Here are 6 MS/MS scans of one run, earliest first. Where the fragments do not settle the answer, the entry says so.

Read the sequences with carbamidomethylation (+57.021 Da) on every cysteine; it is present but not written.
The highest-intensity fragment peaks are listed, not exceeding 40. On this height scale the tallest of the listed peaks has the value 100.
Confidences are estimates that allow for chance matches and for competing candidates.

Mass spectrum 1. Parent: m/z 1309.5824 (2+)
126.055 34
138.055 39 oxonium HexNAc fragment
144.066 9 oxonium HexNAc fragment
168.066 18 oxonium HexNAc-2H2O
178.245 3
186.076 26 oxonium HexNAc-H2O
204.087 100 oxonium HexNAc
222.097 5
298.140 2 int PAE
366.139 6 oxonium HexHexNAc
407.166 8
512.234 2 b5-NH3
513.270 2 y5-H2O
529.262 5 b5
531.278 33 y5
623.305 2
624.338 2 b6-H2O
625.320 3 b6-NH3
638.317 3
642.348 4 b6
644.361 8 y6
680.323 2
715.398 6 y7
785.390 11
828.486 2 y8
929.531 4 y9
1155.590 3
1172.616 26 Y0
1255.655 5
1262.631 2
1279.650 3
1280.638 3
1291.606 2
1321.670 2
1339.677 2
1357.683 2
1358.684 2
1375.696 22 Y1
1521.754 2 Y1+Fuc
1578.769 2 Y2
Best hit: N(+1444.53)ETLALPAESK isolated at M+1
How sure: fairly confident, 90%
Runners-up: none found

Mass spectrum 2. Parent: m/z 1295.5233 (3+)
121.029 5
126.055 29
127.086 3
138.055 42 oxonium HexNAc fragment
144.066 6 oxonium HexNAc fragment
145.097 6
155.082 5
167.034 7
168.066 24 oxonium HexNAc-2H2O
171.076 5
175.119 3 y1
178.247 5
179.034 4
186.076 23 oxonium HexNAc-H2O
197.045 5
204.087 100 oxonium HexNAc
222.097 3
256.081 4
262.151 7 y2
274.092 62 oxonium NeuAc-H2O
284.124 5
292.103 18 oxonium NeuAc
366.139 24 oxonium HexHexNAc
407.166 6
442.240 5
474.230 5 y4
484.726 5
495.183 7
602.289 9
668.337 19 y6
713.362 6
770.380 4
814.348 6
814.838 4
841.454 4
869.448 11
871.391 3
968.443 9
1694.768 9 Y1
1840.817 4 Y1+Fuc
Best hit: FEN(+2391.86)QTGFPPPDSR isolated at M+1
How sure: fairly confident, 90%
Runners-up: none found

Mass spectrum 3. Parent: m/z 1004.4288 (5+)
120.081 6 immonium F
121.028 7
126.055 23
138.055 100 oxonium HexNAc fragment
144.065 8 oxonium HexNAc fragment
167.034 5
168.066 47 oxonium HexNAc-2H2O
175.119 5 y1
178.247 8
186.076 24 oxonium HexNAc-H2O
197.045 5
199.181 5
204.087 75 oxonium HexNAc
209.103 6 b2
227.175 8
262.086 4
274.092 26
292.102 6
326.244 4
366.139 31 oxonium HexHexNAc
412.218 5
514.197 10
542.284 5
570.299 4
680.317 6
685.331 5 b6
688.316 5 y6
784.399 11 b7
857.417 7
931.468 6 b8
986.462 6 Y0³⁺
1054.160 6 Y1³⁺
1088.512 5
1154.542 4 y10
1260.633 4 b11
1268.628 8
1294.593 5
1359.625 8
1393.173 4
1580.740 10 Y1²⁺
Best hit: HAELSFVFLTDGVTGNDSLHESAHSMR, glycosylated (about 2061 Da of glycan, composition uncertain)
How sure: fairly confident, 90%
Runners-up: none found

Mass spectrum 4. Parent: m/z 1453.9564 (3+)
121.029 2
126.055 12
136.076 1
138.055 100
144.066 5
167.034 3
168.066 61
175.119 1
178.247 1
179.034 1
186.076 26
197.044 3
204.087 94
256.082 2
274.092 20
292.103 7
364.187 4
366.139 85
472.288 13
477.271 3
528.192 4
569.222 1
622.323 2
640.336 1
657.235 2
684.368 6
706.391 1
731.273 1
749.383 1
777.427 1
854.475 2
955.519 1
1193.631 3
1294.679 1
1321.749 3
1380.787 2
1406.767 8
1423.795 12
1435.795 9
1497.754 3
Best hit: no confident match

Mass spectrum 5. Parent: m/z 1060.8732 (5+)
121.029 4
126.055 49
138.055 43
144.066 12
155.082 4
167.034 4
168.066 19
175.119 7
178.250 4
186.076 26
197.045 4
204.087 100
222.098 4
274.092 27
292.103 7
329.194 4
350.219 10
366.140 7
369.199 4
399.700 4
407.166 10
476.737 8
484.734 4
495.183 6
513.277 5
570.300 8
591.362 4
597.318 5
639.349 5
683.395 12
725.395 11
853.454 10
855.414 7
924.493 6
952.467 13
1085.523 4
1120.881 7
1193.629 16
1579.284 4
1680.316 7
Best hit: unassigned

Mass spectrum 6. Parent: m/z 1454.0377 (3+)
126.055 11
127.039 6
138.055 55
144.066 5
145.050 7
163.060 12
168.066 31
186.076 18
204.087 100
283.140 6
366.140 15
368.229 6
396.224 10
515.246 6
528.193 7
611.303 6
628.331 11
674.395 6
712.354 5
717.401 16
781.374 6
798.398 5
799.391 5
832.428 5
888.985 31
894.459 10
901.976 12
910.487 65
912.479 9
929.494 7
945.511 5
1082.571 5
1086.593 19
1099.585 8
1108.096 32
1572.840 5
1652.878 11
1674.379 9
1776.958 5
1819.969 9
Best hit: none found

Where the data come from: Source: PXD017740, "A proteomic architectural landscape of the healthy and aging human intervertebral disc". The sample was sourced from Homo sapiens. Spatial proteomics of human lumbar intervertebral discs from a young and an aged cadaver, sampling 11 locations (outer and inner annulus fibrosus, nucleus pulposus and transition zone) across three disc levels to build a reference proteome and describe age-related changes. Experimental condition: material: intervertebral disc; extract: 4M guanidine hydrochloride extract, tryptic peptides; fraction: high pH reversed-phase fraction 2. For digestion, trypsin was used. Instrument: Orbitrap Fusion Lumos (fragmentation by HCD).